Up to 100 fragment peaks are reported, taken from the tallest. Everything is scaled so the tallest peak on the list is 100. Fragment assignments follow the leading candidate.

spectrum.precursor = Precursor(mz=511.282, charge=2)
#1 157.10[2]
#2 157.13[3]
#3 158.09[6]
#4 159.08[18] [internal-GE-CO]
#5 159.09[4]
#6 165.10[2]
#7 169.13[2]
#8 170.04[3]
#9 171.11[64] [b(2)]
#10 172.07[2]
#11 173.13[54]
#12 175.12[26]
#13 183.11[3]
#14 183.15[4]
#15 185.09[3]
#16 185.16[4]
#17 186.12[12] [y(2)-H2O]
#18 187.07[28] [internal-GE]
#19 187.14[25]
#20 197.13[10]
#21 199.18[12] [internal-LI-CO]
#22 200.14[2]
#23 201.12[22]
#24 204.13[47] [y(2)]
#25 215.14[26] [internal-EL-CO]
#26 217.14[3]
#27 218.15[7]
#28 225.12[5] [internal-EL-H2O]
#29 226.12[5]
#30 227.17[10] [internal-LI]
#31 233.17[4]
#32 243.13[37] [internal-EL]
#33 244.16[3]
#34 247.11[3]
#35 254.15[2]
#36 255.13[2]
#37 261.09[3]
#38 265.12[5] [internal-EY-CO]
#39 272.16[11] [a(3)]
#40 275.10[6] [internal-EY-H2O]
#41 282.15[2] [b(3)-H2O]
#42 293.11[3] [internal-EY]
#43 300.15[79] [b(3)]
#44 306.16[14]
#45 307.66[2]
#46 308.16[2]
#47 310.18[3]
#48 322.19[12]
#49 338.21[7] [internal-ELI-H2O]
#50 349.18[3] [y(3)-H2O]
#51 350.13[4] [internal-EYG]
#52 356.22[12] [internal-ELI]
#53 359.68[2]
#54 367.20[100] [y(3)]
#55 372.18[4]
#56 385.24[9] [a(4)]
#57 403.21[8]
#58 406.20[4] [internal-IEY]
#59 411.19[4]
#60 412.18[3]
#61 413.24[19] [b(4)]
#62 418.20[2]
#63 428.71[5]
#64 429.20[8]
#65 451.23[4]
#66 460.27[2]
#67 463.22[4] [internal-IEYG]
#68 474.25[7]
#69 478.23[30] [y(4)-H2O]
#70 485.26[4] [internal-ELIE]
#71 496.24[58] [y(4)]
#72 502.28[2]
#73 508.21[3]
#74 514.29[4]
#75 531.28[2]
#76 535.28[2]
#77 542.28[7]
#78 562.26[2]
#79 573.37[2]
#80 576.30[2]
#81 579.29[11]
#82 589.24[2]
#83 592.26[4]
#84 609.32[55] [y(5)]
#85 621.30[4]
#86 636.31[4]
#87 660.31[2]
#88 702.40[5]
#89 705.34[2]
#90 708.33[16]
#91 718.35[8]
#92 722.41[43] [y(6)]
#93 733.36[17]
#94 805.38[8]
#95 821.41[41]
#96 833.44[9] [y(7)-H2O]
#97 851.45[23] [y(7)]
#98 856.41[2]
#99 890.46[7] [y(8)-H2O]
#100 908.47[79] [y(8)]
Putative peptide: LGELIEYGK, very high, 99%
Explained intensity: 66%
Cleavages seen: 7 of 8
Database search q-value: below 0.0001
Species: Ruegeria pomeroyi
Observed mass: 1020.549 Da
Residues whose order the peaks leave open: G8-K9

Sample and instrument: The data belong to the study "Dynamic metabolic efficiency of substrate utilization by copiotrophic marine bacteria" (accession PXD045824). The study covers Alteromonas macleodii and Ruegeria pomeroyi DSS-3. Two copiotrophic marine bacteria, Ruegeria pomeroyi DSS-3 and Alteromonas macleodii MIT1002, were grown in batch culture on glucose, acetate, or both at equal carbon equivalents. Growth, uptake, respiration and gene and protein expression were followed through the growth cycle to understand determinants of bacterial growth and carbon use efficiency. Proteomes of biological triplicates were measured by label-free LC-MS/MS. Sample details: strain: DSS-3; material: cells; medium: acetate. The proteins were cleaved with trypsin. Instrument = Orbitrap Fusion.